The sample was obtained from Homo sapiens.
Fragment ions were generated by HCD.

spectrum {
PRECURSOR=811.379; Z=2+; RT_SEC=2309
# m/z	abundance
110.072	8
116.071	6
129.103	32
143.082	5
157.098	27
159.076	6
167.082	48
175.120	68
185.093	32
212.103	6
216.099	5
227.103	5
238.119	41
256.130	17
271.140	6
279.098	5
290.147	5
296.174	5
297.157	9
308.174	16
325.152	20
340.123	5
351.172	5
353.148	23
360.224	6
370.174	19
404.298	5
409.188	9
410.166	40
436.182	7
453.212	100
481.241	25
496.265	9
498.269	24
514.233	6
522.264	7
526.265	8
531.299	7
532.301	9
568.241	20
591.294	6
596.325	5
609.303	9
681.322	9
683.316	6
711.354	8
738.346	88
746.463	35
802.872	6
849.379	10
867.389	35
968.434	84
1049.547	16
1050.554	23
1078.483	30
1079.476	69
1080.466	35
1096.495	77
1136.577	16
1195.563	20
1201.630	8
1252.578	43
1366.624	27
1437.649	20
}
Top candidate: PSANGVQTEGLDYDR (very high, 99%)
PTMs: none | Theoretical neutral mass: 1620.7380 Da | Share of listed intensity explained: 72% | Cleavages seen: 13 of 14 | Source protein: Protein enabled homolog (ENAH, Q8N8S7) | Residues: 543-557 | Neutral mass: 1620.743 Da
Labelled peaks:
mz,ion
453.212,y3
738.346,y6
968.434,y8
1096.495,y9
1079.476,y9-NH3
175.120,y1
167.082,b2-H2O
1252.578,y11
238.119,b3-H2O
410.166,b5-NH3
867.389,y7
185.093,b2
1078.483,y9-H2O
157.098,a2
1366.624,y12
498.269,a6
353.148,b4-NH3
1195.563,y10
568.241,y4
370.174,b4
256.130,b3
849.379,y7-H2O
409.188,b5-H2O
681.322,y5
526.265,b6
436.182,y3-NH3
271.140,int NGV
159.076,int SA
802.872,parent-NH3²⁺
279.098,int DY
290.147,y2